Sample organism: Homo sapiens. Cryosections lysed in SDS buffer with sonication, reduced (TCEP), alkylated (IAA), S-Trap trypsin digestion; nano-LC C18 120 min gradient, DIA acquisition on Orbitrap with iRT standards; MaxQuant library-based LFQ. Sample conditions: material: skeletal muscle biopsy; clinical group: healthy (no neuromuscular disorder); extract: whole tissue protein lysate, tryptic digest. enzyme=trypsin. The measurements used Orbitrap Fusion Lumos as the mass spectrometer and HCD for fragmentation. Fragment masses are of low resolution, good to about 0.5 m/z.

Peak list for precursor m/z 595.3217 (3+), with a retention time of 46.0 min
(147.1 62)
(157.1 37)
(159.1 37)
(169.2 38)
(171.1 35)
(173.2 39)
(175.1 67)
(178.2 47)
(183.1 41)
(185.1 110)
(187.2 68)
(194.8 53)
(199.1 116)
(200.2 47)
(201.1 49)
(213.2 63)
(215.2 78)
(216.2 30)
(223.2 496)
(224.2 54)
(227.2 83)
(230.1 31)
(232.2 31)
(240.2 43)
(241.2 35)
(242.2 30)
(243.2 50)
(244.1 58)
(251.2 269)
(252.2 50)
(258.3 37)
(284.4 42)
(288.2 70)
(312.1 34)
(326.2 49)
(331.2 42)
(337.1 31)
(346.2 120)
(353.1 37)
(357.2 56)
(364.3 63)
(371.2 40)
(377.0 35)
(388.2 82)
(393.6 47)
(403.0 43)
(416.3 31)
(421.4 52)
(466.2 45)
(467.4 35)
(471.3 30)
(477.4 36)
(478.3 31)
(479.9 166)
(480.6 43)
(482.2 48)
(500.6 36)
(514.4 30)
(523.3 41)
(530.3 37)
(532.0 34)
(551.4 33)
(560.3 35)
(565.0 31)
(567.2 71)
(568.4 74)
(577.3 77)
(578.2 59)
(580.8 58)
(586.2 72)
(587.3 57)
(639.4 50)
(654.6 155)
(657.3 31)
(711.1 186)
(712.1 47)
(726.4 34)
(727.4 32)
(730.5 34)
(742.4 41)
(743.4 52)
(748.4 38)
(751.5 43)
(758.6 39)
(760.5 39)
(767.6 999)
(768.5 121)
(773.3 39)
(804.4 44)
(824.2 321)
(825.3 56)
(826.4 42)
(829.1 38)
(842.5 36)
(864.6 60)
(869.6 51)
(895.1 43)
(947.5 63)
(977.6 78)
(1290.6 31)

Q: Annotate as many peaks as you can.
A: 157.1: y1-H2O, 175.1: y1, 223.2: a2, 232.2: y2, 251.2: b2, 346.2: b3-H2O, 364.3: b3, 371.2: y3-NH3, 388.2: y3, 477.4: b4, 479.9: y8²⁺, 580.8: y10²⁺, 654.6: y11²⁺, 711.1: y12²⁺, 742.4: y6-H2O, 767.6: y13²⁺, 824.2: y14²⁺

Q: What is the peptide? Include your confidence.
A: HILIFSDVVQEDRGR
Estimated probability: 99%

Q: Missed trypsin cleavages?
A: Missed cleavage count: 1; located after R13.